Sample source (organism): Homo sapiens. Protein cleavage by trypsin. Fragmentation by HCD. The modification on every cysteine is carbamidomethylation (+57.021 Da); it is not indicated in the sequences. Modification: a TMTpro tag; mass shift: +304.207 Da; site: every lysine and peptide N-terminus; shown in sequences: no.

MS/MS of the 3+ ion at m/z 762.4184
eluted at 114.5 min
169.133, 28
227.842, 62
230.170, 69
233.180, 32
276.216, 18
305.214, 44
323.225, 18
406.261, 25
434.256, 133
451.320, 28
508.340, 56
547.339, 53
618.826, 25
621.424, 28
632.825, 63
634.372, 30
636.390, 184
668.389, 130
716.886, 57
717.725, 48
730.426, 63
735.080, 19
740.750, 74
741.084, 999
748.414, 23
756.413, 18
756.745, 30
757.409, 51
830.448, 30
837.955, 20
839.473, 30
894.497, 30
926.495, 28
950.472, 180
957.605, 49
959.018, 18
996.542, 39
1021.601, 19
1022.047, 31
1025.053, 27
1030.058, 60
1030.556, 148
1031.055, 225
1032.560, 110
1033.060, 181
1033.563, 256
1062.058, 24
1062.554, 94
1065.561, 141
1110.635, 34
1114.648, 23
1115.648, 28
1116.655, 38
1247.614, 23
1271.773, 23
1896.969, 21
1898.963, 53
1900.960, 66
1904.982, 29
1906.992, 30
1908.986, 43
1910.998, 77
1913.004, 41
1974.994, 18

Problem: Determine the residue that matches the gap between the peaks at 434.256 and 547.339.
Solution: Gap: 113.083 | Match: leucine or isoleucine (L/I) | Residue mass: 113.084

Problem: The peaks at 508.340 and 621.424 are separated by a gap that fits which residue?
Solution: The step is 113.084; leucine or isoleucine (L/I) has residue mass 113.084 and matches it.

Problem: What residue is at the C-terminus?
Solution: That is lysine (K).

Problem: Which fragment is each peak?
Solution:
y(1)+ +K: 451.320
y(2)+ +G: 508.340
y(3)+ +L: 621.424
y(7)+: 1021.601
y(10)++ +GTR: 668.389
y(15)++: 926.495
b(1)+ +E: 434.256
b(2)+ +I: 547.339
b(3)+ +S: 634.372
b(4)+ +N: 748.414
b(6)+ +SD: 950.472
b(9)++ +GTR: 632.825
y(7)-CH4SO+: 957.605
y(10)-CH4SO+: 1271.773
y(10)-CH4SO++: 636.390
y(15)-CH4SO++: 894.497
b(9)-NH3+: 1247.614
a(1)+: 406.261
precursor-CH4SO+++: 741.084
precursor-H2O+++: 756.413
precursor-NH3+++: 756.745
cleaved tag: 305.214

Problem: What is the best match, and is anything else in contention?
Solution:
1. EISNSDGTRPVGM[Oxidation]LGK - 99%

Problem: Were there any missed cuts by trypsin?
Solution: The peptide contains none.